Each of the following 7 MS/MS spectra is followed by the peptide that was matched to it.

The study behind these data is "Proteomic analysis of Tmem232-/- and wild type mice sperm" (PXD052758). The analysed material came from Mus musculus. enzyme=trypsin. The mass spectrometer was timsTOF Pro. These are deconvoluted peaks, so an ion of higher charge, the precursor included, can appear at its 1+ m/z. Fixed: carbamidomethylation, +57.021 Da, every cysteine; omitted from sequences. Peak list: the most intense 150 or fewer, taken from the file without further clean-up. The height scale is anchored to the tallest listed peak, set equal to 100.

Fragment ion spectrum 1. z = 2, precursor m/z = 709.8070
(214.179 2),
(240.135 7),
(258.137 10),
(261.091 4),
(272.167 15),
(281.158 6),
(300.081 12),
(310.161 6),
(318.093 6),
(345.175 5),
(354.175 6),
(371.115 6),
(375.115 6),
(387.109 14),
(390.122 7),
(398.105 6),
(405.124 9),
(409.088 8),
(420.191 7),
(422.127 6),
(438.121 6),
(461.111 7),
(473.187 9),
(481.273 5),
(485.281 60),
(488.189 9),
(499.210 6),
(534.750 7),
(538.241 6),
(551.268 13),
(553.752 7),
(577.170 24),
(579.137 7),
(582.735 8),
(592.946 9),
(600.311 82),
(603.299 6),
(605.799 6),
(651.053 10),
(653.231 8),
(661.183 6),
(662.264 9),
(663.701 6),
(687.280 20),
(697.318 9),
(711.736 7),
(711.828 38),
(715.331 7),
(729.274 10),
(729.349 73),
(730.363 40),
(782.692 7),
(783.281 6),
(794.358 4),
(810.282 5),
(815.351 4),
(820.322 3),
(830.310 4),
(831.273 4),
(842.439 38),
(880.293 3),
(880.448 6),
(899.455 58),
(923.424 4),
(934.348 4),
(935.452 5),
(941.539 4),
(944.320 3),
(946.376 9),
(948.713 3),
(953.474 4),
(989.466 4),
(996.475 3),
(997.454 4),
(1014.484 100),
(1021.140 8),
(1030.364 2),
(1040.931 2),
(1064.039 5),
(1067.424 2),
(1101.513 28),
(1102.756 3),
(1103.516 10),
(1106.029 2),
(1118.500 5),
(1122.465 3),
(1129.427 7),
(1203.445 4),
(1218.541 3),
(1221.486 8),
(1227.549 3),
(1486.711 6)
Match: [Acetyl]-M[Oxidation]AGSDVASEGPSPR [0.85]; other [0.15]
Share of listed intensity explained: 29%
Fragment matches:
272.167 y2
729.349 y7
899.455 y9
1014.484 y10
1101.513 y11
551.268 y11++
261.091 b2
996.475 y10-H2O
997.454 y10-NH3
1129.427 b12-H2O

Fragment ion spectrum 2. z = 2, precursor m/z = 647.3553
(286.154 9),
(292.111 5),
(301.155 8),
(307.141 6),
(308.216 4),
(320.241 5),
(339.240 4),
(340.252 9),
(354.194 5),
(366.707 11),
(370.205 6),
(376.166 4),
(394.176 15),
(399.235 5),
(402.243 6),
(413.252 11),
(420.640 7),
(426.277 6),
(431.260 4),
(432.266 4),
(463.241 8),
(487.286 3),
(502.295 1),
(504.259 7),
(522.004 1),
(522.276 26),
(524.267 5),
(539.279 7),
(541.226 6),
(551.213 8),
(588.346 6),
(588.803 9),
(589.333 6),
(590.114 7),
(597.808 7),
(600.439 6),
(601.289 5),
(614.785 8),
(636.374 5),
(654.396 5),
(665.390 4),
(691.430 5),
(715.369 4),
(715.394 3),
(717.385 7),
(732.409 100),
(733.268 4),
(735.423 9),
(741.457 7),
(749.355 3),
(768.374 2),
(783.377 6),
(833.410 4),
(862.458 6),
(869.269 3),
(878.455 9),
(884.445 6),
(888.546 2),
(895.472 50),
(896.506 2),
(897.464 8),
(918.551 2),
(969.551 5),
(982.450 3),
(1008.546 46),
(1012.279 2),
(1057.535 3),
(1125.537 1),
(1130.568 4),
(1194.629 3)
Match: VWIYPIKSCK [0.99]
Share of listed intensity explained: 56%
Fragment matches:
307.141 y2
394.176 y3
522.276 y4
732.409 y6
366.707 y6++
895.472 y7
1008.546 y8
1194.629 y9
597.808 y9++
286.154 b2
399.235 b3
376.166 y3-H2O
504.259 y4-H2O
715.369 y6-NH3
878.455 y7-NH3
588.803 y9-H2O++
969.551 b8-H2O
1130.568 b9-NH3
339.240 int(PIK)

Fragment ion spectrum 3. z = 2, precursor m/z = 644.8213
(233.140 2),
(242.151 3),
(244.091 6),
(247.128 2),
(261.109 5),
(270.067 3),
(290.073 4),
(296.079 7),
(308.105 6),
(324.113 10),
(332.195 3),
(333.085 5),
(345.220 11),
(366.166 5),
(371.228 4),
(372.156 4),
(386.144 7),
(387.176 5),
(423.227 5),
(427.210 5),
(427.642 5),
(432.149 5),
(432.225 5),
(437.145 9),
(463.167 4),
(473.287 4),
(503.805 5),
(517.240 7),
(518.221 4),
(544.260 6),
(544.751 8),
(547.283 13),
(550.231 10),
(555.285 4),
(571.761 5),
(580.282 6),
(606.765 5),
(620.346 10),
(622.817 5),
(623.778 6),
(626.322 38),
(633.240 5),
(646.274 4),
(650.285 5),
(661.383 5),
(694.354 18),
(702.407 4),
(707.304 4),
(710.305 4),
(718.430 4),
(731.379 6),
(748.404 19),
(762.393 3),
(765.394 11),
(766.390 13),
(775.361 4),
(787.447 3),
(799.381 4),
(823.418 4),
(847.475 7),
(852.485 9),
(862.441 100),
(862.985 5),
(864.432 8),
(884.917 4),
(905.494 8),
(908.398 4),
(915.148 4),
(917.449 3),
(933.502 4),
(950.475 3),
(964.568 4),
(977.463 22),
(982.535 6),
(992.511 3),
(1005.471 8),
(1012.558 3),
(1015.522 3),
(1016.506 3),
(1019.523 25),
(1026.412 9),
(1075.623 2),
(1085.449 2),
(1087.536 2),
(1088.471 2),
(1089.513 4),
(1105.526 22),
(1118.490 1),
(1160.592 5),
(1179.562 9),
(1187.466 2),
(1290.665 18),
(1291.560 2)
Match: FCELLPPEQR [0.90]
Share of listed intensity explained: 10%
Fragment matches:
626.322 y5
852.485 y7
308.105 b2
437.145 b3
550.231 b4

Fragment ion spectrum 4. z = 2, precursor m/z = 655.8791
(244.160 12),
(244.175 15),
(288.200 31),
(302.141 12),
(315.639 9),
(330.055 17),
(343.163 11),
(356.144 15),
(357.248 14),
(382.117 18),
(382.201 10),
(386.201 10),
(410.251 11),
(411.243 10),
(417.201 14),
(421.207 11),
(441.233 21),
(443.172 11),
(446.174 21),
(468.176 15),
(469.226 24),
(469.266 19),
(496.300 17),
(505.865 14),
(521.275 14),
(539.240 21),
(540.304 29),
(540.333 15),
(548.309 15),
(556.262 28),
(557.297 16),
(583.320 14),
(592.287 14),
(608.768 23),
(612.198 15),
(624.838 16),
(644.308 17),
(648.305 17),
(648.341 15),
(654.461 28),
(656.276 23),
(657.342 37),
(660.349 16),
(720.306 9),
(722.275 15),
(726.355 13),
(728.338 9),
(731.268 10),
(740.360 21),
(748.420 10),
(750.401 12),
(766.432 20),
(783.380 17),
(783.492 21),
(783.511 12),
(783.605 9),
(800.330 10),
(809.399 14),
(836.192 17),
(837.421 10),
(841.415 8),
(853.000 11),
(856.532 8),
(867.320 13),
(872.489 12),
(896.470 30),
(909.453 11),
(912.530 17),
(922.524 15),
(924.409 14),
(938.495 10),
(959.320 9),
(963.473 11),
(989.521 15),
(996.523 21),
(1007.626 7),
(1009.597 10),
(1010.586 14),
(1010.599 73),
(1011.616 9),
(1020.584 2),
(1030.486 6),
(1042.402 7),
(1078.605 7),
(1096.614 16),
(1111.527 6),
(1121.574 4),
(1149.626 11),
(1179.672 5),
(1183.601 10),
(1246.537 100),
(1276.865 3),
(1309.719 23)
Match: LTSPEEIALLPK [0.90]
Share of listed intensity explained: 11%
Fragment matches:
244.160 y2
357.248 y3
783.492 y7
912.530 y8
1009.597 y9
1096.614 y10
841.415 b8
496.300 y9-H2O++
1078.605 y10-H2O
540.304 y10-NH3++
1179.672 y11-H2O

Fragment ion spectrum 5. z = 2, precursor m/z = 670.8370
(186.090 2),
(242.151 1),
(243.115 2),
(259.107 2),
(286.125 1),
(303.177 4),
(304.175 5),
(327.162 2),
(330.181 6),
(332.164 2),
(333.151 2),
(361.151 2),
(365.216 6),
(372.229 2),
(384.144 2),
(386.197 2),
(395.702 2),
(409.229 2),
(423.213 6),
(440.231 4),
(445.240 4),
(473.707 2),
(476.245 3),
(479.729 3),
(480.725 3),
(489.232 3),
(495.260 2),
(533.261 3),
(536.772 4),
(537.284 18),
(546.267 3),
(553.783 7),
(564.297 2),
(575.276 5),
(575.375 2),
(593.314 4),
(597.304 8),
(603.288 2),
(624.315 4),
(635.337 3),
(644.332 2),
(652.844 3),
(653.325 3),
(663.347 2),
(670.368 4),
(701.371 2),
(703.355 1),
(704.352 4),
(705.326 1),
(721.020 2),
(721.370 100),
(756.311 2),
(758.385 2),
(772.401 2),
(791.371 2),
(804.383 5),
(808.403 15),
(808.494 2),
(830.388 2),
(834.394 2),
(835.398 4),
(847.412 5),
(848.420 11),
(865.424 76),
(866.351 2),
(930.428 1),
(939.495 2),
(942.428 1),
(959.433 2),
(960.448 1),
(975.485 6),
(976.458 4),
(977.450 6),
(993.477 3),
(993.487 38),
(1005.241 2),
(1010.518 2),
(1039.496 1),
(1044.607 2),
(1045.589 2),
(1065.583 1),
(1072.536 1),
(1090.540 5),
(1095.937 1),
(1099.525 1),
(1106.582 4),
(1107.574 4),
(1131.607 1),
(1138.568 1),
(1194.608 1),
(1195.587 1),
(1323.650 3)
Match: FSLQGSPSPHQR [0.99]
Share of listed intensity explained: 68%
Fragment matches:
303.177 y2
440.231 y3
537.284 y4
624.315 y5
721.370 y6
808.403 y7
865.424 y8
993.487 y9
1106.582 y10
553.783 y10++
597.304 y11++
476.245 b4
533.261 b5
804.383 b8
423.213 y3-NH3
703.355 y6-H2O
704.352 y6-NH3
791.371 y7-NH3
395.702 y7-H2O++
847.412 y8-H2O
975.485 y9-H2O
976.458 y9-NH3
330.181 b3-H2O
603.288 b6-NH3
575.276 b11-NH3++
242.151 int(LQ)

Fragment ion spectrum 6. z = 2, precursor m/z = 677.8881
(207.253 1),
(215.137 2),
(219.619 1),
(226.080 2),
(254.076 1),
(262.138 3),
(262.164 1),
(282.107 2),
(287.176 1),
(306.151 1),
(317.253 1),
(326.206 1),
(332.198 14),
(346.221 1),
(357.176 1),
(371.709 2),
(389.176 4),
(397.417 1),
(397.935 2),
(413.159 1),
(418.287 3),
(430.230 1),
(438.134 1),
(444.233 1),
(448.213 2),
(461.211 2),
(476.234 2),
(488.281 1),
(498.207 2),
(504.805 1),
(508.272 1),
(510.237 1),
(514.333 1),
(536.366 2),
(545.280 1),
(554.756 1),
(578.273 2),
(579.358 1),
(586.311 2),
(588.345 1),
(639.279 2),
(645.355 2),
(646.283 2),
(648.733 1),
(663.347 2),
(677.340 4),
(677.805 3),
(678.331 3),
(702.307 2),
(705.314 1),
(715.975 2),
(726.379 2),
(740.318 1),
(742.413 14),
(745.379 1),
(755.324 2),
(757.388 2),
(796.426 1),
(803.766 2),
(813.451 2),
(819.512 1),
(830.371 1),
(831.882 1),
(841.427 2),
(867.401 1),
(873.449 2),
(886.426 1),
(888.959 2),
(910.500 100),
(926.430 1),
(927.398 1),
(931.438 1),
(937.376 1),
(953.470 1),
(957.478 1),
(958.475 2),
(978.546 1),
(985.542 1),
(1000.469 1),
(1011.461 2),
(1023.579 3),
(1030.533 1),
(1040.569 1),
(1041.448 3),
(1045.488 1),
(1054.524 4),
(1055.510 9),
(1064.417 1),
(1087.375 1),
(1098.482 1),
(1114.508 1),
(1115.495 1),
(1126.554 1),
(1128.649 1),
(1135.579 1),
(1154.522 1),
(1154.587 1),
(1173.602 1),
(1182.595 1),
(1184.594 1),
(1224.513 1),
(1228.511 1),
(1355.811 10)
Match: FALIPAPELVER [0.90]
Share of listed intensity explained: 47%
Fragment matches:
645.355 y5
742.413 y6
371.709 y6++
813.451 y7
910.500 y8
1023.579 y9
332.198 b3
796.426 y7-NH3

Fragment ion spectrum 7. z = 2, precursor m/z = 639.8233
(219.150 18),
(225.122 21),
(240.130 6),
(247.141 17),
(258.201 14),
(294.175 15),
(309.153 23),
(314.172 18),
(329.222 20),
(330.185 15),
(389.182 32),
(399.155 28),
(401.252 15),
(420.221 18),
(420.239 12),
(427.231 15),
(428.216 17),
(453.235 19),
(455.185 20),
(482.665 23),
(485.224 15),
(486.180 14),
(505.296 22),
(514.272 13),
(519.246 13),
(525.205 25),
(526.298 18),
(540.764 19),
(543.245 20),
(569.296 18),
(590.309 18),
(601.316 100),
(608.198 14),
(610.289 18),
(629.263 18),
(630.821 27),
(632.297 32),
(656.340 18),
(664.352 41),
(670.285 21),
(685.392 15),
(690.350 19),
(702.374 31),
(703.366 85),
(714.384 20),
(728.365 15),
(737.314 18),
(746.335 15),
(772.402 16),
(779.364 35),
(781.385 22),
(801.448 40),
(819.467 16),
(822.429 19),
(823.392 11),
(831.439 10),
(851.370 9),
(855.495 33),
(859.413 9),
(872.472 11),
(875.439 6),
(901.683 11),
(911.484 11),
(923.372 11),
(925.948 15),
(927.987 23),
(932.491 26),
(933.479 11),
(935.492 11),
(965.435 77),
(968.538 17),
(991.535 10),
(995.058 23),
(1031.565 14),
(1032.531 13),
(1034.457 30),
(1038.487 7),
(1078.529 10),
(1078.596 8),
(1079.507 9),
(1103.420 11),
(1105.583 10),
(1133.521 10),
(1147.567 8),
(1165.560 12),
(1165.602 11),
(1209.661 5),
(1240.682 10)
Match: LSLGEDPFLCK [0.90]
Share of listed intensity explained: 14%
Fragment matches:
420.221 y3
664.352 y5
779.364 y6
965.435 y8
1078.529 y9
1165.560 y10
859.413 b8
1147.567 y10-H2O
630.821 prec-H2O++